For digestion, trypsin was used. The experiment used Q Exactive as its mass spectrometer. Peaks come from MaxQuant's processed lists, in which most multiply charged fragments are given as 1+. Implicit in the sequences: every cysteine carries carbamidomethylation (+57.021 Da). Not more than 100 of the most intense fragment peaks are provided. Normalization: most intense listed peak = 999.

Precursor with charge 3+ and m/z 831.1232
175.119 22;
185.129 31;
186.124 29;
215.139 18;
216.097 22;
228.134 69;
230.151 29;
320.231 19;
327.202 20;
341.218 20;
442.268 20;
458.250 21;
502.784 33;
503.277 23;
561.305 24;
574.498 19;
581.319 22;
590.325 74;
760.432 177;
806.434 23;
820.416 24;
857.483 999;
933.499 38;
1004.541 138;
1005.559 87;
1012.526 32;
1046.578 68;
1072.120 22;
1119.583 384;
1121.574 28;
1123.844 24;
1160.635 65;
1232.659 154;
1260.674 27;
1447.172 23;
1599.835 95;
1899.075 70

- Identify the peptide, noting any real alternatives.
  TKFDLTNLLNVLDFPGLNSTLR
P(correct): 0.99

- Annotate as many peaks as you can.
  175.119,y(1)
186.124,y(3)-H2O^2
215.139,LT internal
216.097,TN internal
228.134,NL internal
230.151,b(2)
327.202,LNV internal
341.218,NLL internal
442.268,LTNL internal
458.250,b(8)-H2O^2
502.784,y(9)^2
590.325,y(5)
760.432,y(7)
820.416,b(7)
857.483,y(8)
933.499,b(8)
1004.541,y(9)
1046.578,b(9)
1119.583,y(10)
1160.635,b(10)
1232.659,y(11)

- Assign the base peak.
  The signal at m/z 857.483 corresponds to y(8), namely the last 8 residues (PGLNSTLR), charge 1+.

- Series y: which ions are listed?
  y1, y5, y7, y8, y9, y10 and y11.